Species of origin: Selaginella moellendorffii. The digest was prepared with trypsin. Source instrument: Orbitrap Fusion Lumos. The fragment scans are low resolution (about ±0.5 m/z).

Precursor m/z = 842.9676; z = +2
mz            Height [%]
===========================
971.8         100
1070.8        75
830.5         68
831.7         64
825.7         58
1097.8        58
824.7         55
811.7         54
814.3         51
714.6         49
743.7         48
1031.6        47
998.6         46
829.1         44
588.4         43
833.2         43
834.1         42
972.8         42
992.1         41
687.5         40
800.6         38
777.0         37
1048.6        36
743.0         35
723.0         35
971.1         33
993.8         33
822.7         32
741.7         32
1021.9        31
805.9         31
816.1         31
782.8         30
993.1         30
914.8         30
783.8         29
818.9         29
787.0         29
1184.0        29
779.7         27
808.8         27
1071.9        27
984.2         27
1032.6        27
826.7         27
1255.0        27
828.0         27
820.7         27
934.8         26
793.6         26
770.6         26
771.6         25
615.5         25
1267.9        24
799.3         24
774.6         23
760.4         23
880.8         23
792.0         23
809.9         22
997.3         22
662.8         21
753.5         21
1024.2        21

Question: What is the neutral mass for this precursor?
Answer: Result 1683.921 Da; calc: (m/z − 1.00728) × 2.

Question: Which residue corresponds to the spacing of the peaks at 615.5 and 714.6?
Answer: For a gap of 99.1, the match is valine (V), with residue mass 99.1.

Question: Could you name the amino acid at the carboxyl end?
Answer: Residue: arginine (R).

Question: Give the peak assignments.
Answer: [(588.4, "y6"), (687.5, "y7 +V"), (800.6, "y8 +I"), (914.8, "y10 +GG"), (971.8, "y11 +G"), (1070.8, "y12 +V"), (1184.0, "y13 +I"), (1255.0, "y14 +A"), (615.5, "b6"), (714.6, "b7 +V"), (998.6, "b11"), (1097.8, "b12 +V"), (1267.9, "b14 +GL"), (753.5, "b8-H2O"), (972.8, "y11 iso1"), (1071.9, "y12 iso1")]

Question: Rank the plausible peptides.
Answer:
1. ESDVAIVGGGIVGLATAR (0.99)

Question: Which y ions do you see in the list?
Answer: y6, y7, y8, y10, y11, y12, y13 and y14.